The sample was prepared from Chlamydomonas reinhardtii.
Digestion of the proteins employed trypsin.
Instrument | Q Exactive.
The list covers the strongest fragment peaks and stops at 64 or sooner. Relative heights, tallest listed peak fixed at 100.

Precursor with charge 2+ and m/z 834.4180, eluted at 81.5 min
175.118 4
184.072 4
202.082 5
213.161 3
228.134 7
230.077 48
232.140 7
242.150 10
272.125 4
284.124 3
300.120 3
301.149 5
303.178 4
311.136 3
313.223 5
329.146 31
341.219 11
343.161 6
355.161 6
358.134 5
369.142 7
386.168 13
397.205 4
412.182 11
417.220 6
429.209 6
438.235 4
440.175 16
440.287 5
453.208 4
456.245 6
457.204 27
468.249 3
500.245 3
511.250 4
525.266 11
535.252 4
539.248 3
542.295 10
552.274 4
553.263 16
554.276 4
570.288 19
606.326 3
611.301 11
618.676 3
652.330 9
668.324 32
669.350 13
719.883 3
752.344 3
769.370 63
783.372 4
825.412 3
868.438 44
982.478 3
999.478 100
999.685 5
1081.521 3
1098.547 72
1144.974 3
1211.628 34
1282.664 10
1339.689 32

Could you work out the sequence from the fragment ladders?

Precursor m/z 834.4180 at 2+ works out to 1666.821 Da neutral mass.

Reading from the C-terminal end, the y series starts at water plus a proton (19.018):
y1 175.118: +156.100 = R
y2 232.140: +57.022 = G
y3 303.178: +71.038 = A
y4 417.220: +114.042 = N
y5 554.276: +137.056 = H
y6 611.301: +57.025 = G
y7 668.324: +57.023 = G
y8 769.370: +101.046 = T
y9 868.438: +99.068 = V
y10 999.478: +131.040 = M
y11 1098.547: +99.069 = V
y12 1211.628: +113.081 = L/I
y13 1282.664: +71.036 = A
y14 1339.689: +57.025 = G
What remains between the final y ion and the whole peptide (MH+)? 328.14 = a stretch of undetermined residues

Starting from a proton (1.007), the b series reads from the N-terminus:
b2 230.077: +229.070 = a gap consistent with D + N
b3 329.146: +99.069 = V
b4 386.168: +57.022 = G
b5 457.204: +71.036 = A
b6 570.288: +113.084 = L/I
b7 669.350: +99.062 = V

Combined: <gap 229.070>VGALVMVTGGHNAGR. These steps give only the mass of each gap. L stands for leucine or isoleucine, which have the same mass.

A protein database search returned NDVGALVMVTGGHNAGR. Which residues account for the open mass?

229.070: ND, 229.070 by calculation
Total: 1666.821 Da calculated, 1666.821 Da from the precursor.

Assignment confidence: very strong
Identified fragments: y1 175.118, a2 202.082, int LV 213.161, int VGA 228.134, b2 230.077, y2 232.140, int GAL 242.150, int DVG 272.125, a3 301.149, y3 303.178, b3-H2O 311.136, b3 329.146, int VGAL 341.219, int DVGA 343.161, b4-NH3 369.142, b4 386.168, y4 417.220, a5 429.209, b5-NH3 440.175, b5 457.204, y10(2+) 500.245, a6 542.295, b6-H2O 552.274, b6-NH3 553.263, y5 554.276, b6 570.288, y6 611.301, b7-NH3 652.330, y7 668.324, b7 669.350, y15(2+) 719.883, y8-NH3 752.344, y8 769.370, b8-NH3 783.372, p-H2O(2+) 825.412, y9 868.438, y10 999.478, y11-NH3 1081.521, y11 1098.547, y12 1211.628, y13 1282.664, y14 1339.689